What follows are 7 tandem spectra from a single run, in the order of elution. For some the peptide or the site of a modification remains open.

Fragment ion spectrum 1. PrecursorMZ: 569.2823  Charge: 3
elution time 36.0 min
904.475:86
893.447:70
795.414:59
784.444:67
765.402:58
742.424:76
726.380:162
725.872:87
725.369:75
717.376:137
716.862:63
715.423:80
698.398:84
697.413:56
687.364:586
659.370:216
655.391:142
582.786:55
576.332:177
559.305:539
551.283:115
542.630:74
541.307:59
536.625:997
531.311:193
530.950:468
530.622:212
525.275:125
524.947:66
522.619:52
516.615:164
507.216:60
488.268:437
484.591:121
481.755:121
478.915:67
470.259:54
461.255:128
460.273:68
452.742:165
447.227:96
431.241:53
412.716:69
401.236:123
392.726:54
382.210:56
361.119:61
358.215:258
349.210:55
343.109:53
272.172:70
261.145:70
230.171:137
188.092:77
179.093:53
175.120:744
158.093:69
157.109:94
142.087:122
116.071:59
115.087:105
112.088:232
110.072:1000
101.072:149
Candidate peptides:
- [TMT6plex]-GNSAQHS[Phospho]PSSLRR	0.99
Labelled peaks:
904.475:86 <?>
893.447:70 <b7-H3PO4+>
795.414:59 <?>
784.444:67 <y7-H3PO4+>
765.402:58 <?>
742.424:76 <?>
726.380:162 <?>
725.872:87 <?>
725.369:75 <?>
717.376:137 <b12-H3PO4++>
716.862:63 <?>
715.423:80 <y6+>
698.398:84 <y6-NH3+>
697.413:56 <y6-H2O+>
687.364:586 <b5+>
659.370:216 <a5+>
655.391:142 <?>
582.786:55 <b10-H3PO4++>
576.332:177 <?>
559.305:539 <b4+>
551.283:115 <?>
542.630:74 <?>
541.307:59 <?>
536.625:997 <parent-H3PO4+++>
531.311:193 <a4+>
530.950:468 <?>
530.622:212 <?>
525.275:125 <?>
524.947:66 <?>
522.619:52 <?>
516.615:164 <?>
507.216:60 <?>
488.268:437 <b3+>
484.591:121 <?>
481.755:121 <?>
478.915:67 <?>
470.259:54 <b3-H2O+>
461.255:128 <y8-H3PO4++>
460.273:68 <a3+>
452.742:165 <?>
447.227:96 <b7-H3PO4++>
431.241:53 <?>
412.716:69 <b6++>
401.236:123 <b2+>
392.726:54 <y7-H3PO4++>
382.210:56 <?>
361.119:61 <?>
358.215:258 <y6++>
349.210:55 <y6-H2O++>
343.109:53 <?>
272.172:70 <?>
261.145:70 <?>
230.171:137 <cleaved tag>
188.092:77 <?>
179.093:53 <?>
175.120:744 <y1+>
158.093:69 <y1-NH3+>
157.109:94 <y1-H2O+>
142.087:122 <?>
116.071:59 <?>
115.087:105 <?>
112.088:232 <R-NH3 immonium>
110.072:1000 <H immonium>
101.072:149 <Q immonium>

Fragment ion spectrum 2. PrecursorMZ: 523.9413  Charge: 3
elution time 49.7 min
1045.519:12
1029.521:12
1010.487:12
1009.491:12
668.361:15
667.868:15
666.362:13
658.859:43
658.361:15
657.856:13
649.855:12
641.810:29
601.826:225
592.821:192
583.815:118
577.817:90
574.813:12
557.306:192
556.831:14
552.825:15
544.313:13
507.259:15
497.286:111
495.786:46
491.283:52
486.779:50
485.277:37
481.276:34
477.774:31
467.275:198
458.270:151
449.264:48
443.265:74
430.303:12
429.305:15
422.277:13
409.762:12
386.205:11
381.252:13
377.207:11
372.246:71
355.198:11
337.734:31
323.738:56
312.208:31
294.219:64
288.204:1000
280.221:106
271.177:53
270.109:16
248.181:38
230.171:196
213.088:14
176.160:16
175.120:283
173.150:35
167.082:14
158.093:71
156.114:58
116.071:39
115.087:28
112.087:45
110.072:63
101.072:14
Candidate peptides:
- [TMT6plex]-K[TMT6plex]SS[Phospho]GDGPDLR	0.90
- [TMT6plex]-K[TMT6plex]S[Phospho]SGDGPDLR	0.05
Labelled peaks (best match):
1045.519:12 <?>
1029.521:12 <?>
1010.487:12 <?>
1009.491:12 <?>
668.361:15 <?>
667.868:15 <?>
666.362:13 <?>
658.859:43 <?>
658.361:15 <?>
657.856:13 <?>
649.855:12 <?>
641.810:29 <b8++>
601.826:225 <?>
592.821:192 <b8-H3PO4++>
583.815:118 <?>
577.817:90 <?>
574.813:12 <?>
557.306:192 <y5+>
556.831:14 <?>
552.825:15 <?>
544.313:13 <?>
507.259:15 <b5++>
497.286:111 <?>
495.786:46 <?>
491.283:52 <parent-H3PO4+++>
486.779:50 <b6-H3PO4++>
485.277:37 <?>
481.276:34 <?>
477.774:31 <?>
467.275:198 <?>
458.270:151 <b5-H3PO4++>
449.264:48 <?>
443.265:74 <?>
430.303:12 <?>
429.305:15 <?>
422.277:13 <?>
409.762:12 <?>
386.205:11 <y3-NH3+>
381.252:13 <?>
377.207:11 <?>
372.246:71 <b3-H3PO4++>
355.198:11 <?>
337.734:31 <b2++>
323.738:56 <?>
312.208:31 <?>
294.219:64 <b1++>
288.204:1000 <y2+>
280.221:106 <?>
271.177:53 <y2-NH3+>
270.109:16 <int(DGP)>
248.181:38 <?>
230.171:196 <cleaved tag>
213.088:14 <int(PD)>
176.160:16 <?>
175.120:283 <y1+>
173.150:35 <?>
167.082:14 <?>
158.093:71 <y1-NH3+>
156.114:58 <?>
116.071:39 <?>
115.087:28 <?>
112.087:45 <R-NH3 immonium>
110.072:63 <?>
101.072:14 <?>

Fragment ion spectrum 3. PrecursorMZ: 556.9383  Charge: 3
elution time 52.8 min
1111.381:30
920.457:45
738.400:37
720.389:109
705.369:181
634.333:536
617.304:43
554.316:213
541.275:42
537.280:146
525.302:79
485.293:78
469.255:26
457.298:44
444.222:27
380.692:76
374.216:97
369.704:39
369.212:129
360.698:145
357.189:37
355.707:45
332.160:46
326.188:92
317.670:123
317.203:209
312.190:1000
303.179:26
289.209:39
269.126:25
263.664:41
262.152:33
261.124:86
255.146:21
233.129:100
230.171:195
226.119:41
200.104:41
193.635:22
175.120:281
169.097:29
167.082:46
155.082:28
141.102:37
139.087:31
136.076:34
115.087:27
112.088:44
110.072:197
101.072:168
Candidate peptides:
- [TMT6plex]-SPAS[Phospho]PSQAPYAQR	0.99
Labelled peaks:
1111.381:30 <?>
920.457:45 <y8+>
738.400:37 <b6-H3PO4+>
720.389:109 <?>
705.369:181 <y6+>
634.333:536 <y5+>
617.304:43 <y5-NH3+>
554.316:213 <b4-H3PO4+>
541.275:42 <?>
537.280:146 <y4+>
525.302:79 <?>
485.293:78 <b3+>
469.255:26 <?>
457.298:44 <a3+>
444.222:27 <?>
380.692:76 <?>
374.216:97 <y3+>
369.704:39 <?>
369.212:129 <?>
360.698:145 <?>
357.189:37 <y3-NH3+>
355.707:45 <?>
332.160:46 <int(APY)>
326.188:92 <?>
317.670:123 <y5++>
317.203:209 <b1+>
312.190:1000 <?>
303.179:26 <y2+>
289.209:39 <a1+>
269.126:25 <?>
263.664:41 <?>
262.152:33 <?>
261.124:86 <int(PY)>
255.146:21 <?>
233.129:100 <int(PY-CO)>
230.171:195 <cleaved tag>
226.119:41 <?>
200.104:41 <int(QA)>
193.635:22 <?>
175.120:281 <y1+>
169.097:29 <int(PA)>
167.082:46 <?>
155.082:28 <?>
141.102:37 <int(PA-CO)>
139.087:31 <?>
136.076:34 <Y immonium>
115.087:27 <?>
112.088:44 <R-NH3 immonium>
110.072:197 <?>
101.072:168 <Q immonium>

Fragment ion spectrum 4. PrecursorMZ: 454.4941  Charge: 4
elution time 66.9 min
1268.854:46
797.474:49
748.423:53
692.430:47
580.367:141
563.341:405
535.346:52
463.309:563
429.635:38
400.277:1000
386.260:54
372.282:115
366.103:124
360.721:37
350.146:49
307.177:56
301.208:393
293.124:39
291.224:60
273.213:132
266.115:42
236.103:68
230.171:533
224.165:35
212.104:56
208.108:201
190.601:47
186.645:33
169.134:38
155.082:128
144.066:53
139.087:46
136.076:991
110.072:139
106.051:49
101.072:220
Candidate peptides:
- [TMT6plex]-AVYQGPGSS[Phospho]PVK[TMT6plex]S	0.80
- [TMT6plex]-AVYQGPGS[Phospho]SPVK[TMT6plex]S	0.20
Labelled peaks (best match):
1268.854:46 <?>
797.474:49 <?>
748.423:53 <b5+>
692.430:47 <?>
580.367:141 <?>
563.341:405 <b3+>
535.346:52 <a3+>
463.309:563 <y2+>
429.635:38 <?>
400.277:1000 <b2+>
386.260:54 <?>
372.282:115 <a2+>
366.103:124 <?>
360.721:37 <?>
350.146:49 <?>
307.177:56 <?>
301.208:393 <b1+>
293.124:39 <?>
291.224:60 <?>
273.213:132 <a1+>
266.115:42 <?>
236.103:68 <?>
230.171:533 <cleaved tag>
224.165:35 <?>
212.104:56 <int(GPG)>
208.108:201 <?>
190.601:47 <?>
186.645:33 <?>
169.134:38 <?>
155.082:128 <int(GP)>
144.066:53 <?>
139.087:46 <?>
136.076:991 <Y immonium>
110.072:139 <?>
106.051:49 <y1+>
101.072:220 <Q immonium>

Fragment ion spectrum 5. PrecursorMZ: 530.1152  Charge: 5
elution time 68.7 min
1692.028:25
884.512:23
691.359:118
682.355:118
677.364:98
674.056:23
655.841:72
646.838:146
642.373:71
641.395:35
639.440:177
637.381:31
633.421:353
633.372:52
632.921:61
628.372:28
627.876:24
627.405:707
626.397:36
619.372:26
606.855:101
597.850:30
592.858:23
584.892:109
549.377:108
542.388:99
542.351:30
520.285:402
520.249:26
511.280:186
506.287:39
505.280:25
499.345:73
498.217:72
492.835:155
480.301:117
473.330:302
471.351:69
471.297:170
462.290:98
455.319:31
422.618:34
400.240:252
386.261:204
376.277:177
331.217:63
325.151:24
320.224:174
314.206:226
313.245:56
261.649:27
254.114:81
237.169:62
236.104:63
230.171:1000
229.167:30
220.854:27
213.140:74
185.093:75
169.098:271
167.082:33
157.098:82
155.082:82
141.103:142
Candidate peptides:
- [TMT6plex]-TS[Phospho]PSK[TMT6plex]PSSAPALK[TMT6plex]PGPK[TMT6plex]	0.98
Labelled peaks:
1692.028:25 <?>
884.512:23 <?>
691.359:118 <b9++>
682.355:118 <b9-H2O++>
677.364:98 <?>
674.056:23 <b13+++>
655.841:72 <b8++>
646.838:146 <b8-H2O++>
642.373:71 <b9-H3PO4++>
641.395:35 <?>
639.440:177 <int(PALK[TMT6plex])>
637.381:31 <?>
633.421:353 <y8++>
633.372:52 <?>
632.921:61 <?>
628.372:28 <?>
627.876:24 <?>
627.405:707 <y4+>
626.397:36 <?>
619.372:26 <?>
606.855:101 <b8-H3PO4++>
597.850:30 <?>
592.858:23 <?>
584.892:109 <y7++>
549.377:108 <y6++>
542.388:99 <int(ALK[TMT6plex])>
542.351:30 <int(PSK[TMT6plex])>
520.285:402 <b5++>
520.249:26 <?>
511.280:186 <b5-H2O++>
506.287:39 <?>
505.280:25 <?>
499.345:73 <?>
498.217:72 <b2+>
492.835:155 <y5++>
480.301:117 <?>
473.330:302 <y2+>
471.351:69 <int(LK[TMT6plex])>
471.297:170 <b5-H3PO4++>
462.290:98 <?>
455.319:31 <y2-H2O+>
422.618:34 <y8+++>
400.240:252 <b2-H3PO4+>
386.261:204 <?>
376.277:177 <y1+>
331.217:63 <b1+>
325.151:24 <?>
320.224:174 <?>
314.206:226 <y4++>
313.245:56 <?>
261.649:27 <?>
254.114:81 <?>
237.169:62 <y2++>
236.104:63 <?>
230.171:1000 <cleaved tag>
229.167:30 <?>
220.854:27 <?>
213.140:74 <?>
185.093:75 <int(PS)>
169.098:271 <int(AP)>
167.082:33 <int(PS-H2O)>
157.098:82 <int(PS-CO)>
155.082:82 <int(PG)>
141.103:142 <int(AP-CO)>

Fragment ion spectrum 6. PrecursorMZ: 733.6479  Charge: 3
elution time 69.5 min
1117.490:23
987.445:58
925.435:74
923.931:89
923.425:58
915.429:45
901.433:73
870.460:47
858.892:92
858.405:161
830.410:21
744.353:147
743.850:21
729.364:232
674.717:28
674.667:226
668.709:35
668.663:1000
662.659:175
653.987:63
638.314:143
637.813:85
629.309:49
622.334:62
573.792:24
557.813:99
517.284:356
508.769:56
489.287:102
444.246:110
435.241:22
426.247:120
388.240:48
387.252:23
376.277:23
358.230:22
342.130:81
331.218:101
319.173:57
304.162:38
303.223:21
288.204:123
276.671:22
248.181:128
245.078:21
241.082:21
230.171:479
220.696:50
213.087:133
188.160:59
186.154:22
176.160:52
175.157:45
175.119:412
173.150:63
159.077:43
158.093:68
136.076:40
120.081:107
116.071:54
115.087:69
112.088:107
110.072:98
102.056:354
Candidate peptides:
- [TMT6plex]-TGEPDEEEGTFRS[Phospho]S[Phospho]IR	0.60
- [TMT6plex]-TGEPDEEEGT[Phospho]FRSS[Phospho]IR	0.20
- [TMT6plex]-TGEPDEEEGT[Phospho]FRS[Phospho]SIR	0.15
Labelled peaks (best match):
1117.490:23 <?>
987.445:58 <b7+>
925.435:74 <?>
923.931:89 <?>
923.425:58 <?>
915.429:45 <?>
901.433:73 <?>
870.460:47 <?>
858.892:92 <?>
858.405:161 <b6+>
830.410:21 <a6+>
744.353:147 <?>
743.850:21 <?>
729.364:232 <b5+>
674.717:28 <?>
674.667:226 <?>
668.709:35 <?>
668.663:1000 <?>
662.659:175 <?>
653.987:63 <?>
638.314:143 <?>
637.813:85 <?>
629.309:49 <?>
622.334:62 <?>
573.792:24 <?>
557.813:99 <?>
517.284:356 <b3+>
508.769:56 <?>
489.287:102 <a3+>
444.246:110 <?>
435.241:22 <?>
426.247:120 <?>
388.240:48 <b2+>
387.252:23 <?>
376.277:23 <?>
358.230:22 <?>
342.130:81 <int(EPD)>
331.218:101 <b1+>
319.173:57 <?>
304.162:38 <?>
303.223:21 <a1+>
288.204:123 <y2+>
276.671:22 <?>
248.181:128 <?>
245.078:21 <?>
241.082:21 <?>
230.171:479 <cleaved tag>
220.696:50 <?>
213.087:133 <?>
188.160:59 <?>
186.154:22 <?>
176.160:52 <?>
175.157:45 <?>
175.119:412 <y1+>
173.150:63 <?>
159.077:43 <?>
158.093:68 <y1-NH3+>
136.076:40 <?>
120.081:107 <F immonium>
116.071:54 <?>
115.087:69 <?>
112.088:107 <R-NH3 immonium>
110.072:98 <?>
102.056:354 <E immonium>

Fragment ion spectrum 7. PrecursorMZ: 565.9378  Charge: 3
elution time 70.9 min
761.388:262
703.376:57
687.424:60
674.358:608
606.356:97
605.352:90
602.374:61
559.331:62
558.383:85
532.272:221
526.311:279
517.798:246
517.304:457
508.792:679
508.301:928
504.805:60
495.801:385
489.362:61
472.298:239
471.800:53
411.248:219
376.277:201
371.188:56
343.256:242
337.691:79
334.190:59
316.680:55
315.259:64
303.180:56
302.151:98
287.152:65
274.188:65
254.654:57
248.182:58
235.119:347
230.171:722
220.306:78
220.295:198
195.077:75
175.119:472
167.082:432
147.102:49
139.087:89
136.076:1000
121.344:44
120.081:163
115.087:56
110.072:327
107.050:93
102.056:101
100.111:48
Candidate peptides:
- [TMT6plex]-LESDSYS[Phospho]PPHVR	0.85
- [TMT6plex]-LESDSY[Phospho]SPPHVR	0.10
Labelled peaks (best match):
761.388:262 <b5+>
703.376:57 <?>
687.424:60 <?>
674.358:608 <b4+>
606.356:97 <?>
605.352:90 <y5+>
602.374:61 <?>
559.331:62 <b3+>
558.383:85 <?>
532.272:221 <?>
526.311:279 <?>
517.798:246 <?>
517.304:457 <?>
508.792:679 <?>
508.301:928 <y4+>
504.805:60 <?>
495.801:385 <?>
489.362:61 <?>
472.298:239 <b2+>
471.800:53 <?>
411.248:219 <y3+>
376.277:201 <?>
371.188:56 <?>
343.256:242 <b1+>
337.691:79 <y6-H3PO4++>
334.190:59 <int(PHV)>
316.680:55 <?>
315.259:64 <a1+>
303.180:56 <y5++>
302.151:98 <?>
287.152:65 <?>
274.188:65 <y2+>
254.654:57 <y4++>
248.182:58 <?>
235.119:347 <int(PH)>
230.171:722 <cleaved tag>
220.306:78 <?>
220.295:198 <?>
195.077:75 <?>
175.119:472 <y1+>
167.082:432 <?>
147.102:49 <?>
139.087:89 <?>
136.076:1000 <Y immonium>
121.344:44 <?>
120.081:163 <?>
115.087:56 <?>
110.072:327 <H immonium>
107.050:93 <?>
102.056:101 <E immonium>
100.111:48 <?>

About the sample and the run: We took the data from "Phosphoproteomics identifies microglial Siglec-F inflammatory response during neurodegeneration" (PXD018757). The origin of the sample is Mus musculus. Digestion enzyme: trypsin. The experiment used HCD for fragmentation.